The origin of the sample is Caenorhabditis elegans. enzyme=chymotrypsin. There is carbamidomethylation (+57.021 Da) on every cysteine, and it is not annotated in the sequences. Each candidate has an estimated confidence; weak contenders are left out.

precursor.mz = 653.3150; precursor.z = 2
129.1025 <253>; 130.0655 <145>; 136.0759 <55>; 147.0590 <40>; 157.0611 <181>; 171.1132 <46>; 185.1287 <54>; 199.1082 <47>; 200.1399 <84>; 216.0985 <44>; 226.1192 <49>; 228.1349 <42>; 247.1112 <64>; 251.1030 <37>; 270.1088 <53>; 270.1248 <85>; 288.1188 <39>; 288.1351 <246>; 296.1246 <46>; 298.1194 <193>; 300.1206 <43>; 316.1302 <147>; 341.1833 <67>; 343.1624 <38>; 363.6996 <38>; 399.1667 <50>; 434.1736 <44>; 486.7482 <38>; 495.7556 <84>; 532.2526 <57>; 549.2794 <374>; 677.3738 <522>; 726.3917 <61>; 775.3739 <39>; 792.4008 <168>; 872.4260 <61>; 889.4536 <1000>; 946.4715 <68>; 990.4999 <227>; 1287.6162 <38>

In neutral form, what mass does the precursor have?
1304.615 Da, the result of (m/z minus 1.00728) times 2.

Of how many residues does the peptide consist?
It has 10 residues.

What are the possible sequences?
1. EWTPDKPRNY [99%]

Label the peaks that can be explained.
296.12 [y2]; 549.28 [y4]; 677.37 [y5]; 792.40 [y6]; 889.45 [y7]; 990.50 [y8]; 495.76 [y8++]; 316.13 [b2]; 532.25 [y4-NH3]; 775.37 [y6-NH3]; 872.43 [y7-NH3]; 486.75 [y8-H2O++]; 298.12 [b2-H2O]; 399.17 [b3-H2O]; 288.14 [a2]; 171.11 [internal TP-CO]; 199.11 [internal TP]; 341.18 [internal PDK]; 136.08 [immonium Y]

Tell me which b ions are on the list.
b2.

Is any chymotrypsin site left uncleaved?
The peptide has 1, after W2.